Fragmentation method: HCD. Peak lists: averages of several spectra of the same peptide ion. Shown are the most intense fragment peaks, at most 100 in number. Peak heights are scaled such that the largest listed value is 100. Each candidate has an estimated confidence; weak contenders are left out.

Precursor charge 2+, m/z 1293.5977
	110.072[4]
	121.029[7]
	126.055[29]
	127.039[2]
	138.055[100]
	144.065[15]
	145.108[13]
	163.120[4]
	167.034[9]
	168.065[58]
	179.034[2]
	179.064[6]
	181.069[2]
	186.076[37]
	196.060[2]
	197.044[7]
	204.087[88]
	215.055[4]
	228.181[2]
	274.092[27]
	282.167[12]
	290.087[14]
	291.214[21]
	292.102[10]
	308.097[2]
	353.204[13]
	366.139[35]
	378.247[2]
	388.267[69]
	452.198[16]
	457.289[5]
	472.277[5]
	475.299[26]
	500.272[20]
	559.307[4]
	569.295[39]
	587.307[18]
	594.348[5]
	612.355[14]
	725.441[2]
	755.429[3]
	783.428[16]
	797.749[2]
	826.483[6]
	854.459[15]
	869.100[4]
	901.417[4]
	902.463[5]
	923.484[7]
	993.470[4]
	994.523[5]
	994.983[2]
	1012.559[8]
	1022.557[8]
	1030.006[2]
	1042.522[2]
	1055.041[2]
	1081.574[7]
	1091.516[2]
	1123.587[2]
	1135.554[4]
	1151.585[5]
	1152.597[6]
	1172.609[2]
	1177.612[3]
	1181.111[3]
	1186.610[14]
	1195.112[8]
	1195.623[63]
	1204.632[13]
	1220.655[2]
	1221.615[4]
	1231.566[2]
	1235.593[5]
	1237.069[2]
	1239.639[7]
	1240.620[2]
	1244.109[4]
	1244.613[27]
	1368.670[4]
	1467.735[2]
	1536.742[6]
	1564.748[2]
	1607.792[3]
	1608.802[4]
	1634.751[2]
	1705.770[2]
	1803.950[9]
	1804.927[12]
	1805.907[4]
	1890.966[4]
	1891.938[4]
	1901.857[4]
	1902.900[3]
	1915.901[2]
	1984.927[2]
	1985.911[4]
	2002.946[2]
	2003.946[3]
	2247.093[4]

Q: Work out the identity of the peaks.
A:
388.27 → y2
569.30 → b4-H2O
1244.61 → parent-H3PO4++
475.30 → y3
291.21 → y1
500.27 → b3
587.31 → b4
783.43 → b6
854.46 → b7
612.36 → y4
145.11 → whole tag
353.20 → b2
282.17 → b1
1012.56 → y8
1022.56 → b9-H3PO4
1239.64 → y11-H3PO4
923.48 → b8-H3PO4
1081.57 → y9-H3PO4
1152.60 → y10-H3PO4
826.48 → y6
594.35 → y4-H2O
472.28 → a3
1151.59 → b10-H3PO4
457.29 → y3-H2O
559.31 → a4
1368.67 → y12-H3PO4
110.07 → imm. H
755.43 → a6
725.44 → y5
1231.57 → b10-H2O
1705.77 → y15-H3PO4
994.98 → y18-H3PO4++
1467.74 → y13-H3PO4
1634.75 → y14-H3PO4

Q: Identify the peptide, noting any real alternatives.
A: [iTRAQ4plex]-HAFSPVAS[Phospho]VESAS[Phospho]GETLHSPK[iTRAQ4plex] 0.95

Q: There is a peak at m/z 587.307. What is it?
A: The signal at m/z 587.307 corresponds to b4, namely the first 4 residues (HAFS), charge 1+.

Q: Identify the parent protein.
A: Alpha-2-HS-glycoprotein (Ahsg, P29699), residues 302 to 322.

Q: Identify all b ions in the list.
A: b1, b2, b3, b4, b6 and b7.

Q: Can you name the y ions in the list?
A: y1, y2, y3, y4, y5, y6 and y8.